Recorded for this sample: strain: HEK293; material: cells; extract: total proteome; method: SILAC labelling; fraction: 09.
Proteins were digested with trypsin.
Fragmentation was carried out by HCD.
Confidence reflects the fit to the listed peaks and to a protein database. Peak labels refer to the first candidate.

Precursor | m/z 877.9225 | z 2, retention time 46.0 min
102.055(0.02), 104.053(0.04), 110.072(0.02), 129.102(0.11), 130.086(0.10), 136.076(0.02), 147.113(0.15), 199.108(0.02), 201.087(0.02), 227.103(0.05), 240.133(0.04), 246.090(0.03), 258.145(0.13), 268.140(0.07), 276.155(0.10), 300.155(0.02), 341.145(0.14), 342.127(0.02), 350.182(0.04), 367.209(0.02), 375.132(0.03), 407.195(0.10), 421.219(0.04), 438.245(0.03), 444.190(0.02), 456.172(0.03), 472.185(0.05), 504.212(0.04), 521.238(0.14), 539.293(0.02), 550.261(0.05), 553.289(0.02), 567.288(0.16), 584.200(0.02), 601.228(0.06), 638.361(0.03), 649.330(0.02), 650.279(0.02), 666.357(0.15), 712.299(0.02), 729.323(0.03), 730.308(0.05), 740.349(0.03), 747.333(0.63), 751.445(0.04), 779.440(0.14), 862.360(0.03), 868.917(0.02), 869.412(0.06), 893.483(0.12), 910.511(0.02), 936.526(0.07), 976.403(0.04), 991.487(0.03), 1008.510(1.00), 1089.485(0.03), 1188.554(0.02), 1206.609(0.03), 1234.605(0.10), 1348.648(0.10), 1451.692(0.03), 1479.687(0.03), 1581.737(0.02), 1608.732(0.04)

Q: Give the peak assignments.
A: 102.055 E immonium | 104.053 M immonium | 129.102 y1-H2O | 130.086 y1-NH3 | 147.113 y1 | 199.108 internal PE-CO | 201.087 internal AE | 227.103 internal PE | 246.090 internal NM | 258.145 y2-H2O | 268.140 b2 | 276.155 y2 | 300.155 internal VAE | 341.145 internal PEN | 342.127 internal DPE | 350.182 b3-NH3 | 367.209 b3 | 375.132 internal ENM | 407.195 y3 | 421.219 b4-NH3 | 438.245 b4 | 456.172 internal NDPE | 472.185 internal PENM | 504.212 y4-NH3 | 521.238 y4 | 539.293 a5 | 550.261 b5-NH3 | 553.289 b10++ | 567.288 b5 | 601.228 internal PENME | 638.361 a6 | 649.330 b6-NH3 | 650.279 y5 | 666.357 b6 | 729.323 y6-H2O | 730.308 y6-NH3 | 740.349 b13++ | 747.333 y6 | 751.445 a7 | 779.440 b7 | 862.360 y7 | 868.917 parent-H2O++ | 869.412 parent-NH3++ | 893.483 b8 | 976.403 y8 | 991.487 b9-NH3 | 1008.510 b9 | 1089.485 y9 | 1188.554 y10 | 1206.609 a11 | 1234.605 b11 | 1348.648 b12 | 1451.692 a13 | 1479.687 b13 | 1608.732 b14

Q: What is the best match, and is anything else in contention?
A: [Gln->pyro-Glu]-QRVAEVLNDPENMEK
Probability: 99%

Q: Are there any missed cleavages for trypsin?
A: After R2; 1 in total.